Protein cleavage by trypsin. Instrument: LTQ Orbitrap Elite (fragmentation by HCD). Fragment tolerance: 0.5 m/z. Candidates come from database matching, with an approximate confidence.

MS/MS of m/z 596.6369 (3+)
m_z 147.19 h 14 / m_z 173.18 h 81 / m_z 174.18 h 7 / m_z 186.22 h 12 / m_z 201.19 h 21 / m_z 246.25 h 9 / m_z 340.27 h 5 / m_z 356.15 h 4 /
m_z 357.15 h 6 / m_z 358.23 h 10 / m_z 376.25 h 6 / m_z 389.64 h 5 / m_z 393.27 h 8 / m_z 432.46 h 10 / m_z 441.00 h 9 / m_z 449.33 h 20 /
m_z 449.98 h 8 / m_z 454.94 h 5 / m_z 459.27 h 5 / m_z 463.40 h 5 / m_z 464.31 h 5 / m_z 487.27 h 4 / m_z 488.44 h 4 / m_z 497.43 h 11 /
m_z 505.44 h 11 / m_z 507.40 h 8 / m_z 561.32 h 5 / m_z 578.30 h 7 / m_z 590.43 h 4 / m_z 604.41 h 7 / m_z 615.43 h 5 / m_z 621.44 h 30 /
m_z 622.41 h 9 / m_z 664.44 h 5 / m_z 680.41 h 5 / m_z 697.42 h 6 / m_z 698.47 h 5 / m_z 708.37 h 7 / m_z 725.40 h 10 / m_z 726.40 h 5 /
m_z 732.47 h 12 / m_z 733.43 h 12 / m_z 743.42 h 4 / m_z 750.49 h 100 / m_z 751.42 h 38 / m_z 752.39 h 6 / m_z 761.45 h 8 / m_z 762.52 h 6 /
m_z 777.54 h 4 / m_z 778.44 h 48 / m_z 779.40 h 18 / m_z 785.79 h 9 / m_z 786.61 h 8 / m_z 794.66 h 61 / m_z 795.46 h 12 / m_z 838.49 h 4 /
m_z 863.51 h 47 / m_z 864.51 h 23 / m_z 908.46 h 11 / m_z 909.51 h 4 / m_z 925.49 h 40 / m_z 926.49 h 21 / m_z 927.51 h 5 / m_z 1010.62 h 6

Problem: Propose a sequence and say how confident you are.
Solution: SLGKYDNFLENNFVK, 99%

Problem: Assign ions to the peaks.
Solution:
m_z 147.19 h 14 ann y1 / m_z 173.18 h 81 ann a2 / m_z 174.18 h 7 ann unassigned / m_z 186.22 h 12 ann unassigned / m_z 201.19 h 21 ann b2 / m_z 246.25 h 9 ann y2 / m_z 340.27 h 5 ann unassigned / m_z 356.15 h 4 ann unassigned /
m_z 357.15 h 6 ann unassigned / m_z 358.23 h 10 ann unassigned / m_z 376.25 h 6 ann unassigned / m_z 389.64 h 5 ann unassigned / m_z 393.27 h 8 ann y3 / m_z 432.46 h 10 ann y7²⁺ / m_z 441.00 h 9 ann unassigned / m_z 449.33 h 20 ann unassigned /
m_z 449.98 h 8 ann unassigned / m_z 454.94 h 5 ann unassigned / m_z 459.27 h 5 ann unassigned / m_z 463.40 h 5 ann b8²⁺ / m_z 464.31 h 5 ann unassigned / m_z 487.27 h 4 ann unassigned / m_z 488.44 h 4 ann unassigned / m_z 497.43 h 11 ann unassigned /
m_z 505.44 h 11 ann unassigned / m_z 507.40 h 8 ann y4 / m_z 561.32 h 5 ann unassigned / m_z 578.30 h 7 ann unassigned / m_z 590.43 h 4 ann unassigned / m_z 604.41 h 7 ann y5-NH3 / m_z 615.43 h 5 ann unassigned / m_z 621.44 h 30 ann y5 /
m_z 622.41 h 9 ann y5 isotope / m_z 664.44 h 5 ann b6 / m_z 680.41 h 5 ann unassigned / m_z 697.42 h 6 ann unassigned / m_z 698.47 h 5 ann unassigned / m_z 708.37 h 7 ann unassigned / m_z 725.40 h 10 ann unassigned / m_z 726.40 h 5 ann unassigned /
m_z 732.47 h 12 ann y6-H2O / m_z 733.43 h 12 ann unassigned / m_z 743.42 h 4 ann unassigned / m_z 750.49 h 100 ann y6 / m_z 751.42 h 38 ann y6 isotope / m_z 752.39 h 6 ann unassigned / m_z 761.45 h 8 ann b7-NH3 / m_z 762.52 h 6 ann unassigned /
m_z 777.54 h 4 ann unassigned / m_z 778.44 h 48 ann b7 / m_z 779.40 h 18 ann b7 isotope / m_z 785.79 h 9 ann unassigned / m_z 786.61 h 8 ann unassigned / m_z 794.66 h 61 ann y13²⁺ / m_z 795.46 h 12 ann unassigned / m_z 838.49 h 4 ann unassigned /
m_z 863.51 h 47 ann y7 / m_z 864.51 h 23 ann y7 isotope / m_z 908.46 h 11 ann b8-NH3 / m_z 909.51 h 4 ann b8-NH3 isotope / m_z 925.49 h 40 ann b8 / m_z 926.49 h 21 ann b8 isotope / m_z 927.51 h 5 ann unassigned / m_z 1010.62 h 6 ann y8

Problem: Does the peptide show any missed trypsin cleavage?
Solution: Cleavage was missed after K4, for a total of 1.

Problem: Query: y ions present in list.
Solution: y1, y2, y3, y4, y5, y6, y7, y8 and y13.

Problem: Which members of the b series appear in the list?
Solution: b2, b6, b7 and b8.

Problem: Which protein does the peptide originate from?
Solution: Extracellular solute-binding protein family 1 (Ccel_2112, B8I424, Ruminiclostridium cellulolyticum), residues 405 to 419.